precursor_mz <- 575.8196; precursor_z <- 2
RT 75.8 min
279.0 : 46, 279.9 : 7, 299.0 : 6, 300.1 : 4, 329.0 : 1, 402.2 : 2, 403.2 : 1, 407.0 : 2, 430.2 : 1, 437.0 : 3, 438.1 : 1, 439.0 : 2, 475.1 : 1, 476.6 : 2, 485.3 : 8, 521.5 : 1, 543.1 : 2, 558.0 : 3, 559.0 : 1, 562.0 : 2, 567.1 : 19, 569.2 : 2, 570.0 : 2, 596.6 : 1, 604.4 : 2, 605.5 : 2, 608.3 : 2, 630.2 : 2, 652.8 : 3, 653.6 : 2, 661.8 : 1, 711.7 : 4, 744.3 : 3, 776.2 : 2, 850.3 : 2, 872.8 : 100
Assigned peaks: 279.0 y2 +PY, 543.1 b3 +(tmt)-VTL, 744.3 b5 +SN, 402.2 a2
ID: (tmt)-VTLSNQPY
Certainty: 99%
Lower-ranked matches: nothing close
Mods: a TMT 6/10/11-plex tag on the N-terminus
Theoretical neutral mass: 1149.6233 Da
Share of listed intensity explained: 22%
From protein: Thy-1 membrane glycoprotein (Thy1, P01831)
Residues: 79-86
Protein's organism: Mus musculus
Cleavage: one end was not made by the enzyme

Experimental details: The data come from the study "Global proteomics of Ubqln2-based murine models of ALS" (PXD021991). Species in the dataset: Homo sapiens and Mus musculus. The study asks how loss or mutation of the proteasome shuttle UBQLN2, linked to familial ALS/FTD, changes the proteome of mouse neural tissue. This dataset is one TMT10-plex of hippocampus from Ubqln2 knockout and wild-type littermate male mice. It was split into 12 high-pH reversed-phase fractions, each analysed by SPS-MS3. Conditions of this sample: material: hippocampus; tmt channels: Ubqln2 knockout and wild type littermates mixed; method: TMT10-plex SPS-MS3, Orbitrap Fusion; fraction: 6. The proteins were cleaved with trypsin. The spectra were recorded with CID fragmentation. Fragment m/z values are accurate only to about 0.5.